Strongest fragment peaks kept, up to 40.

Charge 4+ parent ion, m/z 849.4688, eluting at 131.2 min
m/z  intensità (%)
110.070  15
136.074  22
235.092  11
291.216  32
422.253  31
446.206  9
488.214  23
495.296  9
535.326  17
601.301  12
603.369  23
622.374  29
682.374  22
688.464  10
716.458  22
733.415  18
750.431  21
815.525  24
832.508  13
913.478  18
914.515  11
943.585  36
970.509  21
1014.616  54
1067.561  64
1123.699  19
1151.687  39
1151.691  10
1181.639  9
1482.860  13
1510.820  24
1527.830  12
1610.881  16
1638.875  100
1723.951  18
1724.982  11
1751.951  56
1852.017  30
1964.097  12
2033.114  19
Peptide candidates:
1. (+144.10)-K(+144.10)GELVQAHPDFQLVISYNPGYQSLMK(+144.10), about even, 50%
2. (+144.10)-K(+144.10)GELVQAHPDFQIVISYNPGYQSLMK(+144.10), about even, 50%
Neutral mass: 3393.846 Da
Fragment matches for the leading candidate: 110.070 -> imm(H); 136.074 -> imm(Y); 291.216 -> y1; 422.253 -> y2; 446.206 -> internal PGYQ; 488.214 -> internal PDFQ; 603.369 -> b3; 622.374 -> y4; 682.374 -> b10^2; 716.458 -> b4; 733.415 -> y5-17; 750.431 -> y5; 815.525 -> b5; 913.478 -> y6; 943.585 -> b6; 970.509 -> y7; 1014.616 -> b7; 1067.561 -> y8; 1151.687 -> b8; 1510.820 -> b11; 1610.881 -> a12; 1638.875 -> b12; 1751.951 -> b13; 1964.097 -> b15; 2033.114 -> b16-18

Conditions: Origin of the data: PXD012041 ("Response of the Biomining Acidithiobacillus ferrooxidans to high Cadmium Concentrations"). Taxonomy: Acidithiobacillus ferrooxidans ATCC 53993. The study asks how the biomining acidophile Acidithiobacillus ferrooxidans ATCC 53993 copes with high cadmium concentrations. Cells grown without cadmium, cells adapted to 100 mM CdSO4 and cells given a 60 min shock in 75 mM CdSO4 were compared by iTRAQ 4-plex quantitative proteomics. The three labelled samples were pooled into one mix, which was injected three times as technical replicates. Cleaved with trypsin. The spectra were recorded on TripleTOF 5600.